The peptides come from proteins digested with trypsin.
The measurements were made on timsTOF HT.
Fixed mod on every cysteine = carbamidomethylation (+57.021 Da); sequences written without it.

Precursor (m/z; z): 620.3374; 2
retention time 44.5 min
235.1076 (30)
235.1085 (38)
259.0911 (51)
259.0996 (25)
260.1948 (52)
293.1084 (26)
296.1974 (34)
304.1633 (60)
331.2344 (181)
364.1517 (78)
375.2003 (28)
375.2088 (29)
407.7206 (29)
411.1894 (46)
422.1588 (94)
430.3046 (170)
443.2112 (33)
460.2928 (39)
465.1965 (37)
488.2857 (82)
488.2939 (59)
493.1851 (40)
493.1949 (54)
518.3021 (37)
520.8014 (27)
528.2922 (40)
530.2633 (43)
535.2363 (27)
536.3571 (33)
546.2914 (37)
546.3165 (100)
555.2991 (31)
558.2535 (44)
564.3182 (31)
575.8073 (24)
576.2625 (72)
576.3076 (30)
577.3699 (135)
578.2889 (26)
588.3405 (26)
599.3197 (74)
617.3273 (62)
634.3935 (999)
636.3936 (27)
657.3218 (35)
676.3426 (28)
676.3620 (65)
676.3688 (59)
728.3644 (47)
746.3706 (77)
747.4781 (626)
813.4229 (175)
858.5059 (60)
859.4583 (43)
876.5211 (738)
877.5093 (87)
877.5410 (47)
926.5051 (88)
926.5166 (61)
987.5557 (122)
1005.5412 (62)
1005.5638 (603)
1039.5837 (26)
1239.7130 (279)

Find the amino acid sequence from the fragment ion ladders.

For the precursor at m/z 620.3374 in charge state 2+, the neutral mass is 1238.660 Da.

y ladder, read from the C-terminal end, beginning with water plus a proton (19.018):
y2 260.1948: +241.1770 = possibly K + L/I
y3 331.2344: +71.0396 = A
y4 430.3046: +99.0702 = V
y5 577.3699: +147.0653 = F
y6 634.3935: +57.0236 = G
y7 747.4781: +113.0846 = L/I
y8 876.5211: +129.0430 = E
y9 1005.5638: +129.0427 = E
From the last y ion to the intact peptide (MH+): 234.10 = possibly A + Y, or F + S, or H + P

Series: b; read from: N-terminus; start: a proton (1.007):
b2 235.1076: +234.1003 = possibly A + Y, or F + S, or H + P
b3 364.1517: +129.0441 = E
b4 493.1949: +129.0432 = E

Putting the steps together: (234.1003 Da)EELGFVA(241.1770 Da). This is not a full sequence. Each L may be isoleucine.

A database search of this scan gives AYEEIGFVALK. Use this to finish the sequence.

234.1003 = AY (calculated 234.100)
241.1770 = LK (calculated 241.179)
The peptide's calculated mass is 1238.655 Da.

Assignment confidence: confident
Peaks accounted for: 235.1076 = b2 | 259.0911 = internal EE | 260.1948 = y2 | 331.2344 = y3 | 364.1517 = b3 | 375.2003 = internal GFVA | 422.1588 = internal YEE | 430.3046 = y4 | 465.1965 = a4 | 493.1949 = b4 | 575.8073 = y10-H2O 2+ | 576.3076 = y10-NH3 2+ | 577.3699 = y5 | 634.3935 = y6 | 747.4781 = y7 | 858.5059 = y8-H2O | 876.5211 = y8 | 987.5557 = y9-H2O | 1005.5638 = y9